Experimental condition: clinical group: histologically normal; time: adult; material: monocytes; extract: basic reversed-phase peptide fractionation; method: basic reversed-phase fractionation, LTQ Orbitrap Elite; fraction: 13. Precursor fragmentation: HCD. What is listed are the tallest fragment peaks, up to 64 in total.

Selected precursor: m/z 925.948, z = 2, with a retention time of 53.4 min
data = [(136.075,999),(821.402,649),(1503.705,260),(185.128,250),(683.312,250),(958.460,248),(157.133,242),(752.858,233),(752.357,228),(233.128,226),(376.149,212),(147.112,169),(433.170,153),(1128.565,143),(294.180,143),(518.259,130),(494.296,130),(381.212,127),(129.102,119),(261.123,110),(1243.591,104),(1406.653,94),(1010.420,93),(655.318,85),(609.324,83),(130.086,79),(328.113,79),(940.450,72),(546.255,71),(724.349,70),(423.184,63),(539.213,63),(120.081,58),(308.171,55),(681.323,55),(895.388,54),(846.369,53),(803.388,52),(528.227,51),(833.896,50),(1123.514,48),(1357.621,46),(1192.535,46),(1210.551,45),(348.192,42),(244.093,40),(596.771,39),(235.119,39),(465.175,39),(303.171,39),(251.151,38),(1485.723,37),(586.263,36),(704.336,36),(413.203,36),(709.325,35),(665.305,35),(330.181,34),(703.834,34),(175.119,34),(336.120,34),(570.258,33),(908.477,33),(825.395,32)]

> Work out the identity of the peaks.
147.112 (y1 +K); 294.180 (y2 +F); 381.212 (y3 +S); 494.296 (y4 +L); 609.324 (y5 +D); 724.349 (y6 +D); 821.402 (y7 +P); 958.460 (y8 +H); 1128.565 (y10 +GI); 1243.591 (y11 +D); 1406.653 (y12 +Y); 703.834 (y12(2+)); 1503.705 (y13 +P); 752.357 (y13(2+)); 833.896 (y14(2+) +Y); 185.128 (b2 +AL); 348.192 (b3 +Y); 129.102 (y1-18); 130.086 (y1-17); 803.388 (y7-18); 940.450 (y8-18); 330.181 (b3-18); 157.133 (a2); 233.128 (int. YP-28); 235.119 (int. HP); 251.151 (int. IH); 261.123 (int. YP); 308.171 (int. GIH); 328.113 (int. PDD); 336.120 (int. YDG); 376.149 (int. PYD); 433.170 (int. PYDG); 465.175 (int. HPDD); 528.227 (int. PDDLS); 539.213 (int. YPYD); 546.255 (int. PYDGI); 683.312 (int. PYDGIH); 120.081 (immonium F); 136.075 (immonium Y); 704.336 (y12(2+) isotope); 752.858 (y13(2+) isotope)

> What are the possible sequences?
ALYPYDGIHPDDLSFK [99%]